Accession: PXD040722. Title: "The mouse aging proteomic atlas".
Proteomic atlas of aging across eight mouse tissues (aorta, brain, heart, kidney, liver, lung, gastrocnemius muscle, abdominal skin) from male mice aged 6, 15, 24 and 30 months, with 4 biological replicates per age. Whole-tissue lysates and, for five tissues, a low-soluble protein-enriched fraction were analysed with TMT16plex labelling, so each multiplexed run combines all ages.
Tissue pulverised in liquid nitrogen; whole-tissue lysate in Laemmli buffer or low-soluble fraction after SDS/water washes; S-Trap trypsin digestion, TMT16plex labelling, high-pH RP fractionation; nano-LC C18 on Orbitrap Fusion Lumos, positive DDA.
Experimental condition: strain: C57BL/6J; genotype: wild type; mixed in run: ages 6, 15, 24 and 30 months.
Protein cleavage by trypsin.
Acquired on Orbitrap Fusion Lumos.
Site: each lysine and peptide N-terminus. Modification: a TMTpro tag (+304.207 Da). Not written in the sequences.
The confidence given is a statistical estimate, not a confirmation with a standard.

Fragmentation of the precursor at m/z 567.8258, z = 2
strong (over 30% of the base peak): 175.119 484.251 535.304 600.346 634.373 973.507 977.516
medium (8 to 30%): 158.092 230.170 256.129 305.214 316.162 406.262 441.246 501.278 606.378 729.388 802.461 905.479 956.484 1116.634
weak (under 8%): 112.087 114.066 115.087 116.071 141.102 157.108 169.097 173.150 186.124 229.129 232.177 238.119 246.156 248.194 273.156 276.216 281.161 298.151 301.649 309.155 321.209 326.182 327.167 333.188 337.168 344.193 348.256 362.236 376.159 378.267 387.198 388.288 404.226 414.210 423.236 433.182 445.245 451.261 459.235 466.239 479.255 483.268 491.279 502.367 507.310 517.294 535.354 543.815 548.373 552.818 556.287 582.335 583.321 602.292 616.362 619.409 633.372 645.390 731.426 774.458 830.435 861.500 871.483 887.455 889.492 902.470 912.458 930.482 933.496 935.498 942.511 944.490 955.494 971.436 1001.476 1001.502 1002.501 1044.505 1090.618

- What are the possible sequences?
  TEVPASAR
Reliability: 99%

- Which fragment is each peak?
  R-NH3 immonium	112.087
int PA-CO	141.102
y1-H2O	157.108
y1-NH3	158.092
int PA	169.097
y1	175.119
y2-NH3	229.129
int PAS-H2O	238.119
y2	246.156
int PAS	256.129
cleaved tag	305.214
y3-NH3	316.162
int PASA	327.167
y3	333.188
a1	378.267
y4-NH3	387.198
y4	404.226
b1	406.262
y5-H2O	483.268
y5-NH3	484.251
y5	501.278
a2	507.310
b2-H2O	517.294
b2	535.304
y6-H2O	582.335
y6-NH3	583.321
y6	600.346
a3	606.378
b3-H2O	616.362
b3	634.373
y7	729.388
b4	731.426
b5	802.461
a6	861.500
b6-H2O	871.483
b6	889.492

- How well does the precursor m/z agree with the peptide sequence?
  The deviation from the calculated m/z of 567.8255 is +0.5 ppm.

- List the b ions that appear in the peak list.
  b1, b2, b3, b4, b5 and b6.

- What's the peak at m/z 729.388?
  The annotation at m/z 729.388 is y7, which stands for the last 7 residues (EVPASAR), charge 1+.